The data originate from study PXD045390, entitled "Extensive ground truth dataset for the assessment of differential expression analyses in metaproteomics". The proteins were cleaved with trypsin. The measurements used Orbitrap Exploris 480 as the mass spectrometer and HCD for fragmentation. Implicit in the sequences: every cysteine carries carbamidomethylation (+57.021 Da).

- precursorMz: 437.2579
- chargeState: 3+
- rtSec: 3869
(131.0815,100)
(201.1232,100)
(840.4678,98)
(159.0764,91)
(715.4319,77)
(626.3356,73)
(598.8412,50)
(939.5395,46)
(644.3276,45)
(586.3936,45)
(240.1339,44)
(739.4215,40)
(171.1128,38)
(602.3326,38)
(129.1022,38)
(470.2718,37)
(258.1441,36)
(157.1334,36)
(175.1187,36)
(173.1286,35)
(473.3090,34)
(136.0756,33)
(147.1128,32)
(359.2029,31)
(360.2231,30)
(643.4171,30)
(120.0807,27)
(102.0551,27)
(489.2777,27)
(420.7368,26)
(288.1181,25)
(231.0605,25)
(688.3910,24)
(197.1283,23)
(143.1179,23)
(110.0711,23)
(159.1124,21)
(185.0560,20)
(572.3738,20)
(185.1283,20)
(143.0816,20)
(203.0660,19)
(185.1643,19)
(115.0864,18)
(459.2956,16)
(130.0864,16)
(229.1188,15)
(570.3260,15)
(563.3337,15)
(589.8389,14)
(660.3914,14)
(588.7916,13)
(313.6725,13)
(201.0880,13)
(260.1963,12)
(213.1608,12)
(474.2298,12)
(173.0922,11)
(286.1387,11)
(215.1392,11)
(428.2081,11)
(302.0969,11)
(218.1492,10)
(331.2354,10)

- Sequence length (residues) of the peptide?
  Number of residues: 12.

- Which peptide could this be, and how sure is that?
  {"IGSIVTLHNSLR": "99%"}

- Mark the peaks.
  Imm-H 110.0711, a2 143.1179, b2 171.1128, y1 175.1187, b3-H2O 240.1339, b3 258.1441, y5 2+ 313.6725, y7 2+ 420.7368, y8 2+ 470.2718, y4 489.2777, y10 2+ 570.3260, y11-H2O 2+ 589.8389, y11 2+ 598.8412, y5 626.3356, y6 739.4215, y7 840.4678, y8 939.5395

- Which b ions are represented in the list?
  b2 and b3.

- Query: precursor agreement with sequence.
  Against the calculated m/z of 437.2577, the error is +0.4 ppm.